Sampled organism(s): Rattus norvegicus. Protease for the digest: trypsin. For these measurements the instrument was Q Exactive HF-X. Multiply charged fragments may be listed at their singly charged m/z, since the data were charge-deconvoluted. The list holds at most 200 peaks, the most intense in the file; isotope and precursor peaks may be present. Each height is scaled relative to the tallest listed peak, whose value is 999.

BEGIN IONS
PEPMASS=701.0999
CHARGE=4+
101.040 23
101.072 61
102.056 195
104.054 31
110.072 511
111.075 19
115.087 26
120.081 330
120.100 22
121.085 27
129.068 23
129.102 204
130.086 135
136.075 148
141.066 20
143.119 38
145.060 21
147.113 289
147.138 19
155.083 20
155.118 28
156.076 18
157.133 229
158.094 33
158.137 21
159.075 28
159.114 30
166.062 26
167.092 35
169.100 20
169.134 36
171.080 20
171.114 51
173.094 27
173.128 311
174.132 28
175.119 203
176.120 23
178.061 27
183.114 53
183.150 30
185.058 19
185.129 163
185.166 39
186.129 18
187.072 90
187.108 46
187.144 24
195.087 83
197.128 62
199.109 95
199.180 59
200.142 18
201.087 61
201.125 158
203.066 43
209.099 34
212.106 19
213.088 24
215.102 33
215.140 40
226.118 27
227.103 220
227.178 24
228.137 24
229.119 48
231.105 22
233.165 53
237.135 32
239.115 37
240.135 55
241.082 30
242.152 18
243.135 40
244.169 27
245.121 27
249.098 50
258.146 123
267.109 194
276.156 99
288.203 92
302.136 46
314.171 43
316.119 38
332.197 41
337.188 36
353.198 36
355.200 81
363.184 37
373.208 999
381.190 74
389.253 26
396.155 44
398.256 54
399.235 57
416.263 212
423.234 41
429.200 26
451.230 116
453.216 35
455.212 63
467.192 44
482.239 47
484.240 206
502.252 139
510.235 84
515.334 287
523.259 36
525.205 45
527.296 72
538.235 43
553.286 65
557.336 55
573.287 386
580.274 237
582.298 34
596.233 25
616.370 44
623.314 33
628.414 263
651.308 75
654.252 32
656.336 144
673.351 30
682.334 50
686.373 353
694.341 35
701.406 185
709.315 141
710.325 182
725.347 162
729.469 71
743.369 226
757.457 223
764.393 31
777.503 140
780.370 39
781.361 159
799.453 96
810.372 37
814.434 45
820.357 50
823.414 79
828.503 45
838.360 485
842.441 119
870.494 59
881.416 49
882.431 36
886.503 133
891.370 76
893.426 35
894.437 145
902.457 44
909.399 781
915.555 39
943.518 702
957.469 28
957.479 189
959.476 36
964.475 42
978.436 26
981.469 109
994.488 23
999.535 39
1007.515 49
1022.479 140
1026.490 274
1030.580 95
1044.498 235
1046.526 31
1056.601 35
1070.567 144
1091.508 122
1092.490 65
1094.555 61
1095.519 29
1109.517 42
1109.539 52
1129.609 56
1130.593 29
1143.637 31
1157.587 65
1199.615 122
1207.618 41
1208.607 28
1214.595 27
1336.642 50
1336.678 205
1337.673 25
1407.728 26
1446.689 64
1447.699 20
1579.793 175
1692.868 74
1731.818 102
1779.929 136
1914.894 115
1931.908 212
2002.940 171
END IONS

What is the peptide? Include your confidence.
ALEHEEEALSLGSVHEAEALLAEPEK - 99%

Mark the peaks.
102.06 = Imm-E | 110.07 = Imm-H | 111.08 = Imm-H 13C | 129.10 = y1-H2O | 130.09 = y1-NH3 | 143.12 = internal LG-CO | 145.06 = internal GS | 147.11 = y1 | 157.13 = a2 | 158.14 = a2 13C | 171.11 = internal LG | 173.09 = internal EA-CO | 173.13 = internal LS-CO | 174.13 = internal LS-CO 13C | 183.11 = internal LS-H2O | 185.13 = b2 | 187.11 = y3^2 | 199.11 = internal EP-CO | 199.18 = internal LL-CO | 201.09 = internal EA | 201.13 = internal LS | 215.14 = internal LE-CO | 226.12 = b4^2 | 227.10 = internal EP | 227.18 = internal LL | 237.14 = internal VH | 239.12 = internal EH-CO | 243.14 = internal LE | 249.10 = internal EH-H2O | 258.15 = y2-H2O | 267.11 = internal EH | 276.16 = y2 | 314.17 = b3 | 355.20 = y3-H2O | 373.21 = y3 | 381.19 = internal GSVH | 396.16 = internal EHE | 423.23 = a4 | 451.23 = b4 | 467.19 = internal HEAE | 484.24 = y4-H2O | 502.25 = y4 | 573.29 = y5 | 580.27 = b5 | 686.37 = y6 | 709.32 = b6 | 799.45 = y7 | 820.36 = b7-H2O | 838.36 = b7 | 870.49 = y8 | 909.40 = b8 | 994.49 = a9 | 999.54 = y9 | 1022.48 = b9 | 1070.57 = y10 | 1091.51 = b10-H2O | 1109.52 = b10 | 1199.62 = y11 | 1336.68 = y12 | 1337.67 = y12 13C | 1579.79 = y15 | 1692.87 = y16 | 1731.82 = b16 | 1779.93 = y17 | 1931.91 = b18 | 2002.94 = b19

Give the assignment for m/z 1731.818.
It is b16 at m/z 1731.818: the first 16 residues (ALEHEEEALSLGSVHE), charge 1+.

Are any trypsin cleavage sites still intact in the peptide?
Zero.

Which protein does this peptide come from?
GPI-anchor transamidase component PIGS (Pigs, Q5XI31), residues 111 to 136.

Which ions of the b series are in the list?
b2, b3, b4, b5, b6, b7, b8, b9, b10, b16, b18 and b19.